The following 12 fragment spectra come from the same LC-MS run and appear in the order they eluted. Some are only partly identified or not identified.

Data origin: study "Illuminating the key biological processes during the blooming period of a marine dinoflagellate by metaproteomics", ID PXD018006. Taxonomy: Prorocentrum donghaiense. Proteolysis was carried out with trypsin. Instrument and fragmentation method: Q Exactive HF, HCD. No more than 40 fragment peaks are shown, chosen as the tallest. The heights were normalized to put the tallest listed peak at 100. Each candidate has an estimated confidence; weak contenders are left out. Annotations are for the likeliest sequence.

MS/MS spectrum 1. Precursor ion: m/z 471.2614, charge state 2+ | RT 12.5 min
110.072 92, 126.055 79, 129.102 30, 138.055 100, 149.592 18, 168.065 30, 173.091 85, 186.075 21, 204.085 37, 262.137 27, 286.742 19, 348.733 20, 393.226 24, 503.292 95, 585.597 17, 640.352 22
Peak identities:
- 262.14: y2 +DK
- 129.10: y1-18
Likeliest peptide: KGTKYTDK via the M+1 peak (confidence 40%)
Precursor neutral mass: 940.508 Da (M+1 peak)

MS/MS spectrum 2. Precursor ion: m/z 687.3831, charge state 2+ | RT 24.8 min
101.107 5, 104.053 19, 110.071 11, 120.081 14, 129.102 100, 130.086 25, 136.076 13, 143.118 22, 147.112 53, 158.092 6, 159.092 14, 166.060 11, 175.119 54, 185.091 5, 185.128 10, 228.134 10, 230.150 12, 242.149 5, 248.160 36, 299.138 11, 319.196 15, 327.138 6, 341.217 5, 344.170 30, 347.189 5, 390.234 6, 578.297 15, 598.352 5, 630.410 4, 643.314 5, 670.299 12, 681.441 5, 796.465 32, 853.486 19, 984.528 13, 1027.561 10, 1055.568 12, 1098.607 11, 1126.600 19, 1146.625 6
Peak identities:
- 147.11: y1 +K
- 248.16: y2 +T
- 319.20: y3 +A
- 390.23: y4 +A
- 578.30: y6 +GM
- 681.44: b6
- 796.47: b7 +N(deam)
- 853.49: b8 +G
- 984.53: b9 +M
- 1055.57: b10 +A
- 1126.60: b11 +A
- 129.10: y1-18
- 130.09: y1-17
- 230.15: y2-18
- 1098.61: a11
- 185.13: internal-IA
- 101.11: K immonium
- 104.05: M immonium
Likeliest peptide: RILIANN(deam)GMAATK (confidence 99%)
Modifications: deamidation on N7 | Theoretical neutral mass: 1372.7497 Da | Precursor neutral mass: 1372.752 Da

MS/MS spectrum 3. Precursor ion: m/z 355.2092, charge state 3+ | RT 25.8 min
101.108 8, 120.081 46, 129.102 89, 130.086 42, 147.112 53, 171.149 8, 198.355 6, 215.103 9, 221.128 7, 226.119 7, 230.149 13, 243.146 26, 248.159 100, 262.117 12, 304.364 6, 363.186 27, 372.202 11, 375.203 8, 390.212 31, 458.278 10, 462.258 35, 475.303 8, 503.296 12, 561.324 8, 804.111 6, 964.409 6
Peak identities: nothing assigned
Likeliest peptide: no peptide assigned
Precursor neutral mass: 1062.606 Da

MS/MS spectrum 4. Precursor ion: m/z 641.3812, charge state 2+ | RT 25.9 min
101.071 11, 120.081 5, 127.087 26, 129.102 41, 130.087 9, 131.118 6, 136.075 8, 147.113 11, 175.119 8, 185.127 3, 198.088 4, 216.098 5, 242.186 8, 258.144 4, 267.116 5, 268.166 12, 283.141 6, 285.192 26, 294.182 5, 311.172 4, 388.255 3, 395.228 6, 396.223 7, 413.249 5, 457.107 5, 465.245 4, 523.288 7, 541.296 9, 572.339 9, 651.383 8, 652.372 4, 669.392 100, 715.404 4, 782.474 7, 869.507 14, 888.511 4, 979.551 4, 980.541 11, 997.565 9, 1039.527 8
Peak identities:
- 147.11: y1 +K
- 388.26: y3 +LQ
- 572.34: y5 +PS
- 669.39: y6 +P
- 782.47: y7 +L
- 869.51: y8 +S
- 997.57: y9 +Q
- 285.19: b2 +LK(carb)
- 413.25: b3 +Q
- 129.10: y1-18
- 130.09: y1-17
- 258.14: y2-17
- 651.38: y6-18
- 979.55: y9-18
- 980.54: y9-17
- 268.17: b2-17
- 396.22: b3-17
- 198.09: internal-QS-18
- 216.10: internal-QS
- 395.23: internal-SLPP
- 523.29: internal-PPSLQ
- 101.07: Q immonium
Likeliest peptide: LK(carb)QSLPPSLQK (confidence 65%); else (carb)-LKQSLPPSLQK (confidence 25%)
Positional isomers that this scan does not fully resolve.
Precursor neutral mass: 1280.748 Da

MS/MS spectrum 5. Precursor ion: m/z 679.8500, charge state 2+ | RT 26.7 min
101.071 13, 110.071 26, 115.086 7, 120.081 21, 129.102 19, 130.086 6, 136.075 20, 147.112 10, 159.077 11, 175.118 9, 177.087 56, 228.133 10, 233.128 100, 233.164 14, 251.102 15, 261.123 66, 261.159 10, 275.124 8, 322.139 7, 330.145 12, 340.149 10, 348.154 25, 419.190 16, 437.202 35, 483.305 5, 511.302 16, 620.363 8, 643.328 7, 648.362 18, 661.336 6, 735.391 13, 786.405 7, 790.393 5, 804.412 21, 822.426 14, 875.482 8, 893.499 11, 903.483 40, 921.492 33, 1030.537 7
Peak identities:
- 177.09: y2 +SA
- 340.15: y3 +Y
- 437.20: y4 +P
- 261.16: b2 +IF
- 511.30: b4 +LH
- 648.36: b5 +H
- 735.39: b6 +S
- 822.43: b7 +S
- 921.49: b8 +V
- 159.08: y2-18
- 322.14: y3-18
- 419.19: y4-18
- 804.41: b7-18
- 903.48: b8-18
- 233.16: a2
- 483.31: a4
- 620.36: a5
- 893.50: a8
- 233.13: internal-PY-28
- 251.10: internal-YS
- 261.12: internal-PY
- 275.12: internal-HH
- 330.15: internal-PYS-18
- 348.15: internal-PYS
- 110.07: H immonium
- 120.08: F immonium
- 136.08: Y immonium
Likeliest peptide: IFLHHSSVPYSA via the M+1 peak (confidence 99%)
Modifications: none | Theoretical neutral mass: 1356.6826 Da | Precursor neutral mass: 1357.685 Da (M+1 peak)

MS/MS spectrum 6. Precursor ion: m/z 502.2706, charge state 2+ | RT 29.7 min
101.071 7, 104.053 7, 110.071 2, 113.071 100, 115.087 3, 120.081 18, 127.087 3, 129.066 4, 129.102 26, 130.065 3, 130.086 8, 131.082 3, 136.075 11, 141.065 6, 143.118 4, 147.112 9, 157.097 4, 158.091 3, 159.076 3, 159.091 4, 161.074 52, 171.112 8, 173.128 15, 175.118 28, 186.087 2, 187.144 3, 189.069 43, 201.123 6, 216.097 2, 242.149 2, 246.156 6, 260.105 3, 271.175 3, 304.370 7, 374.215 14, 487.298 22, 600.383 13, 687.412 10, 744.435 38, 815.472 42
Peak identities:
- 175.12: y1 +R
- 246.16: y2 +A
- 374.22: y3 +Q
- 487.30: y4 +L
- 600.38: y5 +L
- 687.41: y6 +S
- 744.44: y7 +G
- 815.47: y8 +A
- 189.07: b2 +GM
- 260.11: b3 +A
- 158.09: y1-17
- 161.07: a2
- 129.07: internal-AG
- 173.13: internal-SL-28
- 201.12: internal-SL
- 216.10: internal-AGS
- 242.15: internal-LQ
- 101.07: Q immonium
- 104.05: M immonium
Likeliest peptide: GMAGSLLQAR (confidence 75%)
Precursor neutral mass: 1002.527 Da

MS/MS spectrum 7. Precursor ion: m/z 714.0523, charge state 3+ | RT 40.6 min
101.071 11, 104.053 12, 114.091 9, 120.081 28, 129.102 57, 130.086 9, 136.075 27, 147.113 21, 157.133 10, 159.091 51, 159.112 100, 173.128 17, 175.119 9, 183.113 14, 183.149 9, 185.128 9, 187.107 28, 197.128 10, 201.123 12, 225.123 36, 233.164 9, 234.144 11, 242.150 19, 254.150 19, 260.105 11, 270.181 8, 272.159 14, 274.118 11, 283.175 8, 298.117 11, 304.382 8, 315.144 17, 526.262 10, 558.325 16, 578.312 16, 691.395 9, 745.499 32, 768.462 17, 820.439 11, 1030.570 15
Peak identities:
- 147.11: y1 +K
- 234.14: y2 +S
- 578.31: y6
- 691.40: y7 +I
- 820.44: y8 +E
- 1030.57: y10 +PL
- 270.18: b3 +VGI
- 130.09: y1-17
- 129.10: a2
- 283.18: internal-PGK
- 526.26: internal-PGKNE
- 101.07: Q immonium
- 159.09: W immonium
Likeliest peptide: VGIWQPGKNEPLEIGSSLSK via the M+1 peak (confidence 80%); else VGIWQPGKN(deam)EPLEIGSSLSK (confidence 5%)
A deamidated peptide is hard to tell from a heavier isotope of the unmodified one.
Precursor neutral mass: 2139.135 Da (M+1 peak)

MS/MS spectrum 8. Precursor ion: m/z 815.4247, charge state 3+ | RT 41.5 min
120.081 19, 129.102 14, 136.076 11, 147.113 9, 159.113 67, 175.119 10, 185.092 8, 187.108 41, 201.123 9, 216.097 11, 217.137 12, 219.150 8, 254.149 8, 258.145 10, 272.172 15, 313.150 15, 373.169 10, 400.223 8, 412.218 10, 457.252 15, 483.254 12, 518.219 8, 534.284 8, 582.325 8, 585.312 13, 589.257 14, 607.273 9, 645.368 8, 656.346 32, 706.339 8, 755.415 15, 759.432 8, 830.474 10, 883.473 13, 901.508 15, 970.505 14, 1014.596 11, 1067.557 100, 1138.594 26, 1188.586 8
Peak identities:
- 175.12: y1 +R
- 272.17: y2 +P
- 457.25: y5 +GGA
- 585.31: y6 +Q
- 656.35: y7 +A
- 755.42: y8 +V
- 883.47: y10 +GA
- 970.51: y11 +S
- 1067.56: y12 +P
- 534.28: y12^2
- 1138.59: y13 +A
- 187.11: b2 +SV
- 258.15: b3 +A
- 373.17: b4 +D
- 607.27: b6 +YA
- 706.34: b7 +V
- 518.22: b5-18
- 589.26: b6-18
- 1188.59: b12-18
- 159.11: a2
- 185.09: internal-PS
- 201.12: internal-TV
- 216.10: internal-SQ
- 313.15: internal-APSG
- 412.22: internal-PSGAV
- 483.25: internal-PSGAVA
- 136.08: Y immonium
Likeliest peptide: SVADYAVSQIATVAPSGAVAQGGAPR via the M+1 peak (confidence 99%)
Modifications: none | Theoretical neutral mass: 2442.2503 Da | Precursor neutral mass: 2443.252 Da (M+1 peak)

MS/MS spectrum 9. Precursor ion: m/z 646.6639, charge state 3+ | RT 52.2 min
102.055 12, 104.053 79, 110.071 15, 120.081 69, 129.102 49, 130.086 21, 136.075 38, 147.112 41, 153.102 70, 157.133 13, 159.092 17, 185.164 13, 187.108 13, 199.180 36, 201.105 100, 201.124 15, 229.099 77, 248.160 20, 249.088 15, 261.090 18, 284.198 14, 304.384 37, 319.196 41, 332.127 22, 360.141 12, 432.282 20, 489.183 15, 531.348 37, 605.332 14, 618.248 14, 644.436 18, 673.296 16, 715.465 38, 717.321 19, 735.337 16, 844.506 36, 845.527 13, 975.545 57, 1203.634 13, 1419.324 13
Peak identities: nothing assigned
Likeliest peptide: no peptide assigned
Precursor neutral mass: 1936.970 Da

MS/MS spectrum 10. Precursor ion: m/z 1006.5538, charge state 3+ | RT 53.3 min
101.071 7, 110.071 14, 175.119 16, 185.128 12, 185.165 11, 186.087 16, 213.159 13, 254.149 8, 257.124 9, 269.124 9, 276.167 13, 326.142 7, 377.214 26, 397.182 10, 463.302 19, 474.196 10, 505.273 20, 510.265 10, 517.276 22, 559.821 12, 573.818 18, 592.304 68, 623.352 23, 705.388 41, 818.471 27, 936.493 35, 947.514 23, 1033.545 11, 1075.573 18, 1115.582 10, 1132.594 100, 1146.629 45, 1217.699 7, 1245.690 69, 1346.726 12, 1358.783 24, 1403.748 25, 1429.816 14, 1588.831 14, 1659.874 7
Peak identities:
- 592.30: y5
- 705.39: y6 +L
- 818.47: y7 +I
- 947.51: y8 +E
- 1075.57: y9 +Q
- 1132.59: y10 +G
- 1346.73: y12 +TI
- 1403.75: y13 +G
- 1588.83: y15 +GQ
- 1659.87: y16 +A
- 213.16: b2 +VL
- 463.30: b4 +IH
- 936.49: b8
- 1033.55: b9 +P
- 517.28: b9^2
- 1146.63: b10 +L
- 573.82: b10^2
- 1245.69: b11 +V
- 623.35: b11^2
- 1358.78: b12 +I
- 1429.82: b13 +A
- 185.17: a2
- 1217.70: a11
- 185.13: internal-IA
- 186.09: internal-GQ
- 257.12: internal-AGQ
- 474.20: internal-PFND
- 101.07: Q immonium
- 110.07: H immonium
Likeliest peptide: VLIHPFNDPLVIAGQGTIGQEILS(fo)QTTK (confidence 65%); else VLIHPFNDPLVIAGQGTIGQEILSQT(fo)TK (confidence 10%); else VLIHPFNDPLVIAGQGTIGQEILSQTT(fo)K (confidence 10%)
Positional isomers that this scan does not fully resolve.
Precursor neutral mass: 3016.640 Da

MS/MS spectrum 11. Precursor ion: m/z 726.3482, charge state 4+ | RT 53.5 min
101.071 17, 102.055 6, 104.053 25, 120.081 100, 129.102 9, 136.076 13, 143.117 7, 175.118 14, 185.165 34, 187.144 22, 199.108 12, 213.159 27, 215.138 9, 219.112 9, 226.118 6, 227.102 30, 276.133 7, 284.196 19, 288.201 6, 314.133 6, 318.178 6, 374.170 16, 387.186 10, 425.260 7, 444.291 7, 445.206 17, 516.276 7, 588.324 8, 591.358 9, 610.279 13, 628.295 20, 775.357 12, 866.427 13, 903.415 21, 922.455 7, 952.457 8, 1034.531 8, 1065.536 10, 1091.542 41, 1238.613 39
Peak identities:
- 175.12: y1 +R
- 288.20: y2 +L
- 425.26: y3 +H
- 588.32: y4 +Y
- 866.43: y6 +FM
- 1091.54: y8 +PQ
- 1238.61: y9 +F
- 387.19: b3 +KDE(me)
- 628.30: b6 +PGS
- 775.36: b7 +F
- 903.42: b8 +Q
- 226.12: b2-18
- 227.10: b2-17
- 610.28: b6-18
- 219.11: internal-FA
- 276.13: internal-FQ
- 314.13: internal-SPE
- 318.18: internal-FAV
- 374.17: internal-PEF
- 445.21: internal-PEFA
- 101.07: Q immonium
- 102.06: E immonium
- 104.05: M immonium
- 120.08: F immonium
- 136.08: Y immonium
Likeliest peptide: KDE(me)PGSFQMSPEFAVFPQFMYHLR (confidence 30%)
Precursor neutral mass: 2901.364 Da

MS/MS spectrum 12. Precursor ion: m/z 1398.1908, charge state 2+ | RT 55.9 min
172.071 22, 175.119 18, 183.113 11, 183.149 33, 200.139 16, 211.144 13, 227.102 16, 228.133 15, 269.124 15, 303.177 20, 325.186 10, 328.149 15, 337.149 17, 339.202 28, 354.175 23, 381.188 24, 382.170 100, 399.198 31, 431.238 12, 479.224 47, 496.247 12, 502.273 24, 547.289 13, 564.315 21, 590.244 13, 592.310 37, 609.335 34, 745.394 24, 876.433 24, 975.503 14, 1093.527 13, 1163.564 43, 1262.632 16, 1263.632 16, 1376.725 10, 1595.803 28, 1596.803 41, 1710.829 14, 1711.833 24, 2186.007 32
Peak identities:
- 175.12: y1 +R
- 303.18: y3 +GA
- 431.24: y4 +Q
- 502.27: y5 +A
- 745.39: y8 +GSV
- 876.43: y9 +M
- 975.50: y10 +V
- 1163.56: y12 +GM
- 1262.63: y13 +V
- 1595.80: y16 +GYL
- 1710.83: y17 +N(deam)
- 228.13: b2 +QV
- 399.20: b4 +GN
- 496.25: b5 +P
- 609.34: b6 +L
- 381.19: b4-18
- 382.17: b4-17
- 479.22: b5-17
- 592.31: b6-17
- 200.14: a2
- 172.07: internal-GN
- 183.15: internal-PL-28
- 211.14: internal-PL
- 227.10: internal-PE
- 269.12: internal-GNP
- 325.19: internal-NPL
- 328.15: internal-PET
- 590.24: internal-PETFN(deam)
- 1263.63: y13 13C
- 1596.80: y16 13C
- 1711.83: y17 13C
Likeliest peptide: QVGNPLPETFN(deam)GYLVGMVMGSVAQGAR via the M+2 peak (confidence 90%)
Modifications: deamidation on N11 | Theoretical neutral mass: 2792.3626 Da | Precursor neutral mass: 2794.367 Da (M+2 peak)